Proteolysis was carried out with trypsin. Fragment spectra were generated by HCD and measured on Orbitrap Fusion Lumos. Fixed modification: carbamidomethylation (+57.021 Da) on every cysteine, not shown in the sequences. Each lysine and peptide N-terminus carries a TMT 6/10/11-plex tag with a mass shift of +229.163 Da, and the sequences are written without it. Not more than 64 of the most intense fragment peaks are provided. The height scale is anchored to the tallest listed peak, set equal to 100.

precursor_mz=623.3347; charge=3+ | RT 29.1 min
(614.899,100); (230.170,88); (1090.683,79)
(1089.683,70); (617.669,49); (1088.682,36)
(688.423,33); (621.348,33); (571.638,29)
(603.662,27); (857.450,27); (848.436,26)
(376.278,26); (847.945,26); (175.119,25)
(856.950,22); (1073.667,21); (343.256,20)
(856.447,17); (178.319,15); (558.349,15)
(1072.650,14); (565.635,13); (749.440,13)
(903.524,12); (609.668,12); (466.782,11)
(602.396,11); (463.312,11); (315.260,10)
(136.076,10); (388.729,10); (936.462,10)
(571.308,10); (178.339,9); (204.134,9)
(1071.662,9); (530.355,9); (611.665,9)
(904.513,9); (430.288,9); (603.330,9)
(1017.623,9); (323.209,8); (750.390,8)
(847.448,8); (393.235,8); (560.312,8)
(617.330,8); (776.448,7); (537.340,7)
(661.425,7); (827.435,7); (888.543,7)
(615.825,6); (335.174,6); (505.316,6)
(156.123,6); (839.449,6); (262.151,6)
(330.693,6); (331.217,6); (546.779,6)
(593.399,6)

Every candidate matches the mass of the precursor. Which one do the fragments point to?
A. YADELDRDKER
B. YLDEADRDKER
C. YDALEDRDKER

Option B. Compare the matched b and y ions: 10 for A, 12 for B and 10 for C.

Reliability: secure, 99%
Peak identities: 136.076 immonium Y, 175.119 y1, 230.170 cleaved tag, 331.217 y3++, 388.729 y4++, 393.235 b1, 466.782 y5++, 546.779 b7++, 603.330 b3-H2O, 615.825 y8-NH3++, 617.330 parent-H2O+++, 617.669 parent-NH3+++, 621.348 b3, 661.425 y3, 750.390 b4, 776.448 y4, 847.448 b10++, 936.462 b6